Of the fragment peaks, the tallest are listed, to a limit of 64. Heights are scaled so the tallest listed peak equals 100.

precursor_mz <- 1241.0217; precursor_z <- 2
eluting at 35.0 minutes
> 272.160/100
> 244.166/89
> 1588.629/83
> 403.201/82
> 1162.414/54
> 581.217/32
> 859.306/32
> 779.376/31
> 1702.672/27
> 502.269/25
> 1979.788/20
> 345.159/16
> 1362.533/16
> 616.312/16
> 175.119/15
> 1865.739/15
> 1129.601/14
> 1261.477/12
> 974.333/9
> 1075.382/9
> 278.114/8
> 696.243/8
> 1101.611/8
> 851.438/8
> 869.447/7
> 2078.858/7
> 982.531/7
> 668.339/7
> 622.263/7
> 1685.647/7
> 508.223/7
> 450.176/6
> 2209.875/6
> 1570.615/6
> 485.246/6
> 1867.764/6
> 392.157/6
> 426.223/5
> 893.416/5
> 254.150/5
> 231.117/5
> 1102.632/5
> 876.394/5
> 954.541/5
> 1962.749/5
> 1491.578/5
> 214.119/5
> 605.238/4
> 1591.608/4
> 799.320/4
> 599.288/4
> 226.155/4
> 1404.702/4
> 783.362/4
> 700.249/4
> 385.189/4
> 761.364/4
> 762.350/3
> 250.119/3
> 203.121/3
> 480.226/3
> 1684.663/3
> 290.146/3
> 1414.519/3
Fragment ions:
175.119 → y1
203.121 → MV-CO internal
214.119 → VN internal
231.117 → MV internal
244.166 → a2
250.119 → NY-CO internal
254.150 → b2-H2O
272.160 → b2
278.114 → NY internal
290.146 → y2
345.159 → MVN internal
385.189 → b3-H2O
392.157 → NYN internal
403.201 → b3
450.176 → y3
502.269 → b4
508.223 → MVNY internal
581.217 → y4
599.288 → b5-NH3
616.312 → b5
696.243 → y5
761.364 → b6-H2O
762.350 → b6-NH3
779.376 → b6
859.306 → y6
876.394 → b7-NH3
893.416 → b7
974.333 → y7
1075.382 → y8
1162.414 → y9
1261.477 → y10
1362.533 → y11
1491.578 → y12
1570.615 → y13-H2O
1588.629 → y13
1684.663 → y14-H2O
1685.647 → y14-NH3
1702.672 → y14
1865.739 → y15
1962.749 → y16-NH3
1979.788 → y16
2078.858 → y17
2209.875 → y18
Best hit: [+57.0215]-TIMVNYNPETVSTDYDMC[+57.0215]DR
Conf.: 0.50
Neutral mass: 2480.029 Da

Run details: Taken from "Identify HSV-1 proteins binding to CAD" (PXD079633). Organism of origin: Homo sapiens. Recorded for this sample: strain: HEK293T; material: cell lysate; genotype: overexpression of Flag-tagged CAD; treatment: HSV-1 infection. Proteins were digested with trypsin. Setup: Q Exactive, HCD.